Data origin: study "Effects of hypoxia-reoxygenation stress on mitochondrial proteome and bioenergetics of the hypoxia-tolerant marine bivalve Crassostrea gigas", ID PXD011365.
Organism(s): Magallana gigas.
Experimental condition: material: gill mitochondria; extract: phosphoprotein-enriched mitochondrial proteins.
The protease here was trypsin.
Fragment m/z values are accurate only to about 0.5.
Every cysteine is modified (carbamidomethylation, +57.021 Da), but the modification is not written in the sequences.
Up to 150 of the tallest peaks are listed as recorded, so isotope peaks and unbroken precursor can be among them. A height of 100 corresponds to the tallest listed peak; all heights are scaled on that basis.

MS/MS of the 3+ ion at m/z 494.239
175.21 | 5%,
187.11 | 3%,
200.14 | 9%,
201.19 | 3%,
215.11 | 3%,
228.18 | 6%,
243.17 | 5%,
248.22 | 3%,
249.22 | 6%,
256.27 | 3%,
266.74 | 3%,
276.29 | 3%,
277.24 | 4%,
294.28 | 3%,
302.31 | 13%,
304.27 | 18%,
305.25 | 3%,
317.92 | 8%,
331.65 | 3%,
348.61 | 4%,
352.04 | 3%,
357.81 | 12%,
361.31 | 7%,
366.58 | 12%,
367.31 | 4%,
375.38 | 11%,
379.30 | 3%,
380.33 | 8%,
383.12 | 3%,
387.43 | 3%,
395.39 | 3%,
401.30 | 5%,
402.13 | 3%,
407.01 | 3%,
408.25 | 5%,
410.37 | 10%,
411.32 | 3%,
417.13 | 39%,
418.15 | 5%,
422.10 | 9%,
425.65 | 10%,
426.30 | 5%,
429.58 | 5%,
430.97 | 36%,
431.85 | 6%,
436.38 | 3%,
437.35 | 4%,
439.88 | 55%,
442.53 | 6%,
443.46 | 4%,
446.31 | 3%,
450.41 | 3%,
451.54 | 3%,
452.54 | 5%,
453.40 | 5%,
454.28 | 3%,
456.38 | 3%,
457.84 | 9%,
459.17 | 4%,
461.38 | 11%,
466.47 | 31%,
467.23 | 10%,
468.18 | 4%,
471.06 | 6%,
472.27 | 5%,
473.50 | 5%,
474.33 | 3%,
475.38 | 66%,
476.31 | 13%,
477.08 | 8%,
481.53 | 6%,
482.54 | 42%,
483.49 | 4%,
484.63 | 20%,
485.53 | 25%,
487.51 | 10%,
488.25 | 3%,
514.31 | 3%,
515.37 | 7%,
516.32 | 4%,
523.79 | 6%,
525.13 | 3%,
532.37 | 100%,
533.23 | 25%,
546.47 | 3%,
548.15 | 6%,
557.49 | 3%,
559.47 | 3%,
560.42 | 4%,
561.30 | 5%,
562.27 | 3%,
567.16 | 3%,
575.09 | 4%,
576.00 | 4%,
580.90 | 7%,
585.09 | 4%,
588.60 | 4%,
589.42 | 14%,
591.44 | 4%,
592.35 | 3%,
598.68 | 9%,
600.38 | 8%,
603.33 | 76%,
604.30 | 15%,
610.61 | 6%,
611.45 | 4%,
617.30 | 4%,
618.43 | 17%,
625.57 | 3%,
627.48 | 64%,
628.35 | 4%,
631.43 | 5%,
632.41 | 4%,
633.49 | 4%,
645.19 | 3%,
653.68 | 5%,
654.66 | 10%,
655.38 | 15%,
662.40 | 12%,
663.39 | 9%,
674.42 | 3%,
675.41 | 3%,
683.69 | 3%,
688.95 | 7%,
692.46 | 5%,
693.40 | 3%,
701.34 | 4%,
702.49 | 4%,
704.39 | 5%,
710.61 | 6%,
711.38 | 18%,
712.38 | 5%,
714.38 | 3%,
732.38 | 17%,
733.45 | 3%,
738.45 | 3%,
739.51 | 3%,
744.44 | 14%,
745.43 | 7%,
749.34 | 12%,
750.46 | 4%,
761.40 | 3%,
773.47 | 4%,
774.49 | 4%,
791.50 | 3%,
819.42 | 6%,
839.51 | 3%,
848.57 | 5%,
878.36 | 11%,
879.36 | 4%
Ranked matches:
1) NIRDYSEADLER [high]
Modified residues: none | Elemental formula: C61H97N19O24 | Theoretical neutral mass: 1479.6954 Da | Explained intensity: 49% | Cleavages seen: 8 of 11 | Taxon: Magallana gigas
Peak annotations: 175.21 = y1 | 200.14 = a2 | 228.18 = b2 | 302.31 = y5 2+ | 304.27 = y2 | 375.38 = b6 2+ | 410.37 = y7 2+ | 417.13 = y3 | 418.15 = y3 iso1 | 430.97 = b7-H2O 2+ | 439.88 = b7 2+ | 466.47 = b8-H2O 2+ | 475.38 = b8 2+ | 532.37 = y4 | 533.23 = y4 iso1 | 589.42 = b10 2+ | 603.33 = y5 | 604.30 = y5 iso1 | 627.48 = y10 2+ | 662.40 = b5 | 732.38 = y6 | 733.45 = y6 iso1 | 749.34 = b6 | 750.46 = b6 iso1 | 819.42 = y7 | 878.36 = b7 | 879.36 = b7 iso1